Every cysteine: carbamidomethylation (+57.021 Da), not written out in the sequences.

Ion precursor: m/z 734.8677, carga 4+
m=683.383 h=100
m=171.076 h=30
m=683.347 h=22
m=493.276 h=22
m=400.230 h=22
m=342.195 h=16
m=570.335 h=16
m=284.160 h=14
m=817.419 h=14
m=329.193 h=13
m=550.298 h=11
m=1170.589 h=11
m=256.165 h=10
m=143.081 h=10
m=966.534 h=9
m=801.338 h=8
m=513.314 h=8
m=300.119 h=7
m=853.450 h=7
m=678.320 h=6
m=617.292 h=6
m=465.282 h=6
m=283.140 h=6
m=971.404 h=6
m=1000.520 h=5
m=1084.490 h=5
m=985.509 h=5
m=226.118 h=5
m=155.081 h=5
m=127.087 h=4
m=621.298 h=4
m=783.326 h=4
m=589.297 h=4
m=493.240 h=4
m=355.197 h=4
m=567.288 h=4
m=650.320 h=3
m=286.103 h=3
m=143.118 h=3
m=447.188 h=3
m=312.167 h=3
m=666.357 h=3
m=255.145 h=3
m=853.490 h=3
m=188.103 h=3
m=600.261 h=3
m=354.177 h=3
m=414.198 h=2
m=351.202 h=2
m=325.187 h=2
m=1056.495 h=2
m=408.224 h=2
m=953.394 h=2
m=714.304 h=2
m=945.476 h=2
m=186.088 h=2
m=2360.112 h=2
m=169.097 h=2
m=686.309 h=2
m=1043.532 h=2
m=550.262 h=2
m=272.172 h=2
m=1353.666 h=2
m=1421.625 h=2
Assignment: GPAGPIGPP(ox)GPAGQP(ox)GDKGEGGSP(ox)GLP(ox)GIAGPR (70%)
Labelled peaks: y7 683.383; int. P(ox)G 171.076; b6 493.276; y4 400.230; y7++ 342.195; y6 570.335; int. P(ox)GL 284.160; b10 817.419; y3 329.193; b7 550.298; b14 1170.589; int. P(ox)G-CO 143.081; y10 966.534; y5 513.314; a6 465.282; b4 283.140; b12 985.509; b3 226.118; b2 155.081; a2 127.087; int. PP(ox)GPAG 493.240; int. P(ox)GIA 355.197; int. P(ox)GD 286.103; y3-NH3 312.167; y7-NH3 666.357; y2-NH3 255.145; y9 853.490; int. P(ox)GDKGE 600.261; int. PAGQ 354.177; int. P(ox)GDK 414.198; int. GPIG 325.187; int. GQ 186.088; int. PA 169.097; y2 272.172; y15 1353.666

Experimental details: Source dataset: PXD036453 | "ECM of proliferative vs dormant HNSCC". Species in the dataset: Homo sapiens and Mus musculus. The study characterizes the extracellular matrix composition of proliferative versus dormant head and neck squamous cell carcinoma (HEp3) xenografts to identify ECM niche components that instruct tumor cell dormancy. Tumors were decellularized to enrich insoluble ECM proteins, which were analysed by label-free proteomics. Experimental condition: strain: HEp3; material: tumor xenograft; health: head and neck squamous cell carcinoma; tumor state: proliferative; extract: decellularized ECM-enriched insoluble fraction. Digestion enzyme: trypsin. Source instrument: LTQ Orbitrap Velos.